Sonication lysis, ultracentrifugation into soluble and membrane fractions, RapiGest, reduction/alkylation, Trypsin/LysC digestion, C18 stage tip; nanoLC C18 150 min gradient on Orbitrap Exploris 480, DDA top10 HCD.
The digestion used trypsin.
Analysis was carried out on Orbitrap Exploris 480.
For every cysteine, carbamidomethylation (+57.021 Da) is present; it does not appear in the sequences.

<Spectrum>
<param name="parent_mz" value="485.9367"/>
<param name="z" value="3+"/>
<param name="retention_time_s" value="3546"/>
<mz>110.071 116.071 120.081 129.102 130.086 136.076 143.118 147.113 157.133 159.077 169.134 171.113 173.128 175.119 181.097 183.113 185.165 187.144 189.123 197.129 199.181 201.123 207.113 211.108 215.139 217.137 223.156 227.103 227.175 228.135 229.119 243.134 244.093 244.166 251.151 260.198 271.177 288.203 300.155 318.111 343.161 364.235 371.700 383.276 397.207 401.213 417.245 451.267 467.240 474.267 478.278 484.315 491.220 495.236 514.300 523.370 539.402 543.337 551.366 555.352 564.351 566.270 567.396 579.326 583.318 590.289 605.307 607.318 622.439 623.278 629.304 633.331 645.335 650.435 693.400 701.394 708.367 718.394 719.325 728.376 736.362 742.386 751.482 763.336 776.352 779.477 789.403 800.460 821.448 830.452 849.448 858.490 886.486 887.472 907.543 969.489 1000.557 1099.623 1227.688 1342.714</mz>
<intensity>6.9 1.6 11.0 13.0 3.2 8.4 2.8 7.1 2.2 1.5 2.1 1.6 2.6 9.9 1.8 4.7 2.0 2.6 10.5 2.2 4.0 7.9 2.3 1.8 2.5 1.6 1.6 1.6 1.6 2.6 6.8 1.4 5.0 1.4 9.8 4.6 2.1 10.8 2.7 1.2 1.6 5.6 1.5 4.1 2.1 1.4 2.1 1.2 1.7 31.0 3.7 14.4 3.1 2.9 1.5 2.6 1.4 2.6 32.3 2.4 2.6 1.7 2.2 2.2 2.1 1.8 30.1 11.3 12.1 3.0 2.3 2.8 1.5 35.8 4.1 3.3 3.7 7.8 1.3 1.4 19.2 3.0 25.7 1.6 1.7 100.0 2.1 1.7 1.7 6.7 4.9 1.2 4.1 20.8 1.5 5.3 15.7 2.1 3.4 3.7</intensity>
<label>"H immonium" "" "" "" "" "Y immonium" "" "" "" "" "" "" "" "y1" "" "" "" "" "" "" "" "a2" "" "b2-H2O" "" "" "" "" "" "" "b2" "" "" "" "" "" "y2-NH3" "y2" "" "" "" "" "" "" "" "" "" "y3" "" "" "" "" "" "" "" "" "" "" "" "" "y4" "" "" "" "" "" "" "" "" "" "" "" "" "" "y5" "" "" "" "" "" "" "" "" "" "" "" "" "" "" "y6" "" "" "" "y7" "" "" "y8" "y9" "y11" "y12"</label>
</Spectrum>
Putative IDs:
  IDGAVLGHEIYLR [0.99]
Calculated monoisotopic mass: 1454.7882 Da
Error: +0.1 ppm
Bonds covered: 11 of 12
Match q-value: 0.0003
Precursor neutral mass: 1454.788 Da
Probable co-eluting peptide: LHINEELMGELR, charge 3, m/z 485.25; its peaks: b2 251.151, b3 364.235, y3 417.245, y4 474.267, b4 478.278, y5 605.307, b5 607.318, y6 718.394, b6 736.362, b7 849.448